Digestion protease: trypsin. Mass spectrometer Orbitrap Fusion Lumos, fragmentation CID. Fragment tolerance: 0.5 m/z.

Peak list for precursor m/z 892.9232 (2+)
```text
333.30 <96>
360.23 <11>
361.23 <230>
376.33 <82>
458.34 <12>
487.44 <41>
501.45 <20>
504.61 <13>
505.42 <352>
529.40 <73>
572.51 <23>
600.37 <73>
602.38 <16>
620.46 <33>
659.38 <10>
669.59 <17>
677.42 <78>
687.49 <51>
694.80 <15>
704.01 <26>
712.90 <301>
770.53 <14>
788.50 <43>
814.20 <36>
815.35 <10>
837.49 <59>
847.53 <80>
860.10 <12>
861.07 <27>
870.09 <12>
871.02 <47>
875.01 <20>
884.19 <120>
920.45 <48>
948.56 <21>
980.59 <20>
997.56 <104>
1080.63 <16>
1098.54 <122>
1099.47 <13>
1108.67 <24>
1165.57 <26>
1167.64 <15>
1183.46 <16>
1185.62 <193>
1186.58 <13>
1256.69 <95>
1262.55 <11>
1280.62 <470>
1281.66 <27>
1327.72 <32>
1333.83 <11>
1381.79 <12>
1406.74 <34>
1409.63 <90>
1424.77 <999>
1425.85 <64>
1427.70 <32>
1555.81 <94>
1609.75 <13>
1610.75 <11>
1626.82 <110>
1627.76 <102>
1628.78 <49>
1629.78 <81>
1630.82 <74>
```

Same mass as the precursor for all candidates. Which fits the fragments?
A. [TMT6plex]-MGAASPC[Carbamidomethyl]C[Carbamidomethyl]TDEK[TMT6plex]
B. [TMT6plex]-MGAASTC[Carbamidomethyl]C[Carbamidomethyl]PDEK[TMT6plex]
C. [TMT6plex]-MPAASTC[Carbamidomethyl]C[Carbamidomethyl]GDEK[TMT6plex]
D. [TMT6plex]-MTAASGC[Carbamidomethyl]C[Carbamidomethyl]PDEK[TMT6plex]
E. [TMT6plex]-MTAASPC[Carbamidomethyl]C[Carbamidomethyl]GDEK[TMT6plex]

C fits best.

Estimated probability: 99%
What each peak is: 376.33 (y1 +K[TMT6plex]), 505.42 (y2 +E), 620.46 (y3 +D), 677.42 (y4 +G), 837.49 (y5 +C[Carbamidomethyl]), 997.56 (y6 +C[Carbamidomethyl]), 1098.54 (y7 +T), 1185.62 (y8 +S), 1256.69 (y9 +A), 1327.72 (y10 +A), 1424.77 (y11 +P), 712.90 (y11^2), 361.23 (b1 +[TMT6plex]-M), 458.34 (b2 +P), 529.40 (b3 +A), 600.37 (b4 +A), 687.49 (b5 +S), 788.50 (b6 +T), 948.56 (b7 +C[Carbamidomethyl]), 1108.67 (b8 +C[Carbamidomethyl]), 1165.57 (b9 +G), 1280.62 (b10 +D), 1409.63 (b11 +E), 487.44 (y2-H2O), 1406.74 (y11-H2O), 704.01 (y11-H2O^2), 770.53 (b6-H2O), 1262.55 (b10-H2O), 333.30 (a1), 572.51 (a4), 920.45 (a7), 884.19 (parent-H2O^2), 1099.47 (y7 13C), 1186.58 (y8 13C), 1281.66 (b10 13C), 1425.85 (y11 13C)